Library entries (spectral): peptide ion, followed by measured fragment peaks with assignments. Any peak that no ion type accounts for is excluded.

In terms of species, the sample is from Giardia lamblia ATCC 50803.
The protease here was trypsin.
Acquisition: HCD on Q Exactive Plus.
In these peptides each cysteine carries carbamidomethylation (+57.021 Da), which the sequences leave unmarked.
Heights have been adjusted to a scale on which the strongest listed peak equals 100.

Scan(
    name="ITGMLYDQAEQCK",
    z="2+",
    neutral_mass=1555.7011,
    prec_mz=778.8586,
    mz=np.array([129.102, 130.086, 133.043, 136.076, 147.113, 187.144, 189.069, 197.129, 215.139, 249.160, 254.150, 272.160, 277.155, 290.117, 302.153, 307.143, 375.206, 385.190, 403.201, 417.191, 418.176, 435.202, 546.234, 564.244, 635.281, 746.315, 763.341, 878.368, 1041.431, 1154.515, 1342.578, 1443.622]),
    int=np.array([12, 7, 7, 33, 15, 53, 14, 11, 38, 31, 52, 45, 13, 46, 12, 27, 26, 7, 44, 14, 15, 21, 8, 23, 27, 15, 25, 63, 100, 51, 35, 10]),
    ion=["y1-H2O", "y1-NH3", "immonium C(cam)", "immonium Y", "y1", "a2", "internal-GM", "b2-H2O", "b2", "internal-LY-CO", "b3-H2O", "b3", "internal-LY", "y2-NH3", "internal-GML", "y2", "a4", "b4-H2O", "b4", "y3-H2O", "y3-NH3", "y3", "y4-H2O", "y4", "y5", "y6-NH3", "y6", "y7", "y8", "y9", "y11", "y12"]
)
ID confidence: 99%

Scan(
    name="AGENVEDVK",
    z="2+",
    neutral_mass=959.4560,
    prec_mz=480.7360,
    mz=np.array([72.081, 84.045, 84.081, 101.071, 102.055, 129.066, 129.102, 130.087, 147.113, 159.076, 187.071, 214.119, 226.082, 244.092, 246.181, 258.108, 301.114, 355.125, 361.208, 458.185, 472.242, 490.251, 589.319, 686.336, 703.362, 832.402, 889.426]),
    int=np.array([34, 13, 13, 30, 80, 90, 25, 20, 54, 20, 42, 11, 10, 11, 100, 20, 13, 14, 35, 13, 21, 57, 38, 10, 66, 13, 25]),
    ion=["immonium V", "immonium E-H2O", "immonium K-NH3", "a2", "immonium E", "b2", "y1-H2O", "y1-NH3", "y1", "internal-GE-CO", "internal-GE", "internal-NV", "internal-EN-H2O", "internal-EN", "y2", "b3", "internal-GEN", "b4-NH3", "y3", "internal-NVED", "y4-H2O", "y4", "y5", "y6-NH3", "y6", "y7", "y8"]
)
ID confidence: 99%

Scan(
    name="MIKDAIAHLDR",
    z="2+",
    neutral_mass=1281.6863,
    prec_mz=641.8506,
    mz=np.array([104.053, 110.072, 175.119, 217.137, 244.130, 403.231, 488.253, 511.279, 519.789, 540.290, 559.291, 576.334, 611.329, 724.411, 795.450, 910.474, 1038.571]),
    int=np.array([18, 23, 80, 100, 14, 23, 14, 10, 86, 24, 11, 14, 53, 27, 39, 79, 54]),
    ion=["immonium M", "immonium H", "y1", "a2", "internal-KD", "y3", "b4", "y9-NH3^2", "y9^2", "y4", "b5", "y10^2", "y5", "y6", "y7", "y8", "y9"]
)
ID confidence: 99%

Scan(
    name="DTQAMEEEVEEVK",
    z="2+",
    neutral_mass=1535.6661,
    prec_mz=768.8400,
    mz=np.array([129.102, 130.086, 147.113, 189.087, 199.071, 200.103, 201.123, 217.082, 229.118, 230.113, 246.181, 259.092, 261.091, 327.130, 345.140, 357.214, 358.161, 375.224, 398.166, 416.177, 504.267, 603.337, 651.800, 732.378, 861.421, 972.451, 990.463, 1121.504, 1192.542, 1303.580]),
    int=np.array([36, 19, 39, 33, 68, 18, 14, 35, 13, 16, 30, 14, 13, 64, 59, 17, 14, 21, 14, 84, 34, 24, 34, 25, 54, 16, 86, 100, 82, 13]),
    ion=["y1-H2O", "y1-NH3", "y1", "a2", "b2-H2O", "internal-QA", "internal-EV-CO", "b2", "internal-EV", "internal-TQ", "y2", "internal-EE", "internal-ME", "b3-H2O", "b3", "y3-H2O", "internal-EEV", "y3", "b4-H2O", "b4", "y4", "y5", "y11-H2O^2", "y6", "y7", "y8-H2O", "y8", "y9", "y10", "y11-NH3"]
)
ID confidence: 99%